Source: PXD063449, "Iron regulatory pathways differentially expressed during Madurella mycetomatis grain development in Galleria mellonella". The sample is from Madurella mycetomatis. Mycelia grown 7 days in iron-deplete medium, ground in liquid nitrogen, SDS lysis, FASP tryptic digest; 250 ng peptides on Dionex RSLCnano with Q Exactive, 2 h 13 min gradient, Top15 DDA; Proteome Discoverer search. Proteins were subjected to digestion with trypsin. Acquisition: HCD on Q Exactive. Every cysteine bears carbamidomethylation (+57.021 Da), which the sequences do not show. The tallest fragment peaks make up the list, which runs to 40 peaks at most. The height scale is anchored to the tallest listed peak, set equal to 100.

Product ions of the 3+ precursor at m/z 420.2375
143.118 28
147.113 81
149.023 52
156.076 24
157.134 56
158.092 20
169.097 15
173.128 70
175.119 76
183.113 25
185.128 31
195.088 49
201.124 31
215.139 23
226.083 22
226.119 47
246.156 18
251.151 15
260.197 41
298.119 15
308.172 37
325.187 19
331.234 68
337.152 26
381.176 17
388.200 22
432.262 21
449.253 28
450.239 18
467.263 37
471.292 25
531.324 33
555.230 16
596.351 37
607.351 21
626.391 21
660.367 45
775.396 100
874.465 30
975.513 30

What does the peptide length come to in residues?
11 residues long.

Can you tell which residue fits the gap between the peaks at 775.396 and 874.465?
For a gap of 99.069, the match is valine (V), with residue mass 99.068.

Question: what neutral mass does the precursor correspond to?
Applying (m/z − 1.00728) × 3 yields 1257.691 Da.

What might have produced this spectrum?
LAVTVDEVKER
Match probability: 99%

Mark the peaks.
- 775.396: y6
- 175.119: y1
- 157.134: a2
- 660.367: y5
- 531.324: y4
- 185.128: b2
- 874.465: y7
- 975.513: y8
- 388.200: y6 2+
- 432.262: y3
- 158.092: y1-NH3

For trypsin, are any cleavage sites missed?
Count: 1. Location: after K9.